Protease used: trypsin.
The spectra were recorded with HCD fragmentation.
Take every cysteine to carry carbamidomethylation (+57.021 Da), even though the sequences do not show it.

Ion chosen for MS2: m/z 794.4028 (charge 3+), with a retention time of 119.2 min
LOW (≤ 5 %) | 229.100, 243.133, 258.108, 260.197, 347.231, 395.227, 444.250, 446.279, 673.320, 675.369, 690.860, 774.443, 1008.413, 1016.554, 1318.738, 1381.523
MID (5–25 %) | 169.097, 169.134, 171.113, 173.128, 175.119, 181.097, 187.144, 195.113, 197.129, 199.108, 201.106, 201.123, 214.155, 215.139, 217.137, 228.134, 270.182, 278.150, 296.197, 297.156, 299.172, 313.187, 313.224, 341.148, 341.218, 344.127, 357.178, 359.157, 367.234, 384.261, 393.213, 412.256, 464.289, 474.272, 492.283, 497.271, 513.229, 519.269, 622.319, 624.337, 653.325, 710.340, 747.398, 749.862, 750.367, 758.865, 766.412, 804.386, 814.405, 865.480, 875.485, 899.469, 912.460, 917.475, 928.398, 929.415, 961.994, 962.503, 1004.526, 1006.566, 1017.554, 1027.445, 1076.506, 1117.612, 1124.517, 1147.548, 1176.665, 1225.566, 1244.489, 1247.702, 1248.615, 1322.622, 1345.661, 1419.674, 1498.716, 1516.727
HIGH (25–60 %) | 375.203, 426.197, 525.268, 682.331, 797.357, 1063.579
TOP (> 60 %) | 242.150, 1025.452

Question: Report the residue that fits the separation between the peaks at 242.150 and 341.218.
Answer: It works out to 99.068, which fits valine (V) (residue mass 99.068).

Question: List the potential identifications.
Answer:
- GAIVPAQEVPPPTVPMDYSWAR (confidence 99%)

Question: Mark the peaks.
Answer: 175.119 is y1 | 214.155 is a3 | 242.150 is b3 | 297.156 is internal PAQ | 313.224 is a4 | 341.218 is b4 | 344.127 is internal PMD | 357.178 is internal QEV | 393.213 is internal PPPT | 395.227 is internal PPTV | 426.197 is internal PAQE | 492.283 is internal PPPTV | 513.229 is y8 2+ | 519.269 is y4 | 525.268 is internal PAQEV | 622.319 is internal PAQEVP | 682.331 is y5 | 710.340 is y12 2+ | 749.862 is y13-H2O 2+ | 750.367 is y13-H2O 2+ isotope | 758.865 is y13 2+ | 766.412 is b8 | 797.357 is y6 | 865.480 is b9 | 928.398 is y7 | 1025.452 is y8 | 1124.517 is y9 | 1225.566 is y10 | 1322.622 is y11 | 1419.674 is y12 | 1498.716 is y13-H2O | 1516.727 is y13